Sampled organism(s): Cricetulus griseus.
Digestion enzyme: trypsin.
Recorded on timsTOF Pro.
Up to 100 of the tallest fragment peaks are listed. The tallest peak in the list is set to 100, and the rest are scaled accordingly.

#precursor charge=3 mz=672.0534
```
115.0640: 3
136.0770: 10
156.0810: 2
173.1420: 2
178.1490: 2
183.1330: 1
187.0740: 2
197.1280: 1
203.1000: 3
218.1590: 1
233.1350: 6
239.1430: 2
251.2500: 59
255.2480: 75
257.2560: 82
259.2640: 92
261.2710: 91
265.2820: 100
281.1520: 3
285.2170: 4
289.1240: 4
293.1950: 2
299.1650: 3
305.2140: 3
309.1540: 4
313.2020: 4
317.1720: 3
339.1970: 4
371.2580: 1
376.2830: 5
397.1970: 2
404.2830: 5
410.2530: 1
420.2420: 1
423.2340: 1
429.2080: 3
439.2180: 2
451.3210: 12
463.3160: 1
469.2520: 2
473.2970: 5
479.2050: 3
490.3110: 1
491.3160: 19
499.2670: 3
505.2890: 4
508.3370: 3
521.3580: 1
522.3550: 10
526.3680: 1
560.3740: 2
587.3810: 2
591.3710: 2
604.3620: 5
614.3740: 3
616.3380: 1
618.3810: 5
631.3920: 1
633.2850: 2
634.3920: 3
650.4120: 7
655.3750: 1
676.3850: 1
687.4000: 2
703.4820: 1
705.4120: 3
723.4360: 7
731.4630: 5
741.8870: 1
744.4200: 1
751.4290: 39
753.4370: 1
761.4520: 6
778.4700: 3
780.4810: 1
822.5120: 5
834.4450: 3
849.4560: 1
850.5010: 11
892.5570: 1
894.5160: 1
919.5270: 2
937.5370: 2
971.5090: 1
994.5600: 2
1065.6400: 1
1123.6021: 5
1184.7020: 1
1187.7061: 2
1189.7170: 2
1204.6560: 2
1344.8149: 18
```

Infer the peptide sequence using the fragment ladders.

Converting the precursor at m/z 672.0534 (3+) to neutral mass gives 2013.138 Da.

Here is the y series, read from the C-terminus and starting from water plus a proton (19.018):
y1 451.3210: +432.3032 = K(+304.21)
y2 522.3550: +71.0340 = A
y3 650.4120: +128.0570 = Q
y4 778.4700: +128.0580 = Q
Step from the last y ion to MH+: 1235.68 = a gap that this step does not resolve

Series: b; read from: N-terminus; start: a proton (1.007):
b1 404.2830: +403.2757 = V with the terminal +304.21
b2 491.3160: +87.0330 = S
b4 751.4290: +260.1130 = a gap (could be L/I + M(+15.99), or P + Y, in either order)
b5 850.5010: +99.0720 = V
b6 937.5370: +87.0360 = S
b7 994.5600: +57.0230 = G
b8 1123.6021: +129.0421 = E

b 1123.6021 plus y 778.4700 differs from the neutral mass plus two protons by 113.08 = L/I

Sequence with mass gaps: [+304.2071]-VS<gap 260.1130>VSGELQQAK[+304.2071]. Any L could be I.

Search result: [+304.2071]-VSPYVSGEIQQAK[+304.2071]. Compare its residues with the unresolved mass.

PY accounts for the 260.1130 gap (calc. 260.116).
Whole peptide: calculated 2013.139 Da, measured 2013.138.

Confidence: 99%
Ion assignments: 136.0770: Y immonium | 305.2140: tag ion | 376.2830: a1 | 404.2830: b1 | 451.3210: y1 | 463.3160: a2 | 473.2970: b2-H2O | 491.3160: b2 | 522.3550: y2 | 560.3740: a3 | 650.4120: y3 | 723.4360: a4 | 751.4290: b4 | 761.4520: y4-NH3 | 778.4700: y4 | 850.5010: b5 | 919.5270: b6-H2O | 937.5370: b6 | 994.5600: b7 | 1123.6021: b8